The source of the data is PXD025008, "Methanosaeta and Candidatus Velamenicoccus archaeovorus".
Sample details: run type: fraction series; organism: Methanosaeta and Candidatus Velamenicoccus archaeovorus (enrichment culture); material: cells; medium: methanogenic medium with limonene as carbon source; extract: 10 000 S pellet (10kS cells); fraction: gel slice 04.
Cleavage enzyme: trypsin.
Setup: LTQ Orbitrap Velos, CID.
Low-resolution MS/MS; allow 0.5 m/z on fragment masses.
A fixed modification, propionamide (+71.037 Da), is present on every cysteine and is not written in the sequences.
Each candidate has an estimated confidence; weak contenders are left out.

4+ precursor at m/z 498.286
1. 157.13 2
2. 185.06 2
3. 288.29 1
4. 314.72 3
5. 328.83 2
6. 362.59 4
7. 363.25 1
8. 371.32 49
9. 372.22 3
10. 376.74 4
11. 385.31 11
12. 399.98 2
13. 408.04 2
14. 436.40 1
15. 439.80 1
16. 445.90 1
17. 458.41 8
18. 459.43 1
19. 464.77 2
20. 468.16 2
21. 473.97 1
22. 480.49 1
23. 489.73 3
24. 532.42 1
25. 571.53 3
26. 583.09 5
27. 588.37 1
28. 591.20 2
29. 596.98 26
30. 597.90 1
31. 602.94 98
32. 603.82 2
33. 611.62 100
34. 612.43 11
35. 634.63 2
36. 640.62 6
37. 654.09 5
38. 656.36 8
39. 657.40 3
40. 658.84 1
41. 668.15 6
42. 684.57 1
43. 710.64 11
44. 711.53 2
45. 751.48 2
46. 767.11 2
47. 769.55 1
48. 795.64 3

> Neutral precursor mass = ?
From (m/z − 1.00728) × 4 we get 1989.115 Da.

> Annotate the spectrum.
| m/z | ion |
|---|---|
| 328.83 | b6++ |
| 385.31 | b7++ |
| 458.41 | y4 |
| 459.43 | y4 13C |
| 571.53 | y5 |
| 583.09 | y10++ |
| 596.98 | y16-H2O+++ or b11++ |
| 602.94 | y16+++ |
| 611.62 | y11++ |
| 640.62 | y17+++ |
| 654.09 | b12++ |
| 656.36 | b6 |
| 657.40 | b6 13C |
| 668.15 | y12++ |
| 710.64 | b13++ |
| 795.64 | b15++ |

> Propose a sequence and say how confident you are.
#1 ALGHNYIGTEHLLLGLIR - 0.99

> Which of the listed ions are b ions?
b6, b7, b12, b13 and b15.

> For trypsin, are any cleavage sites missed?
None.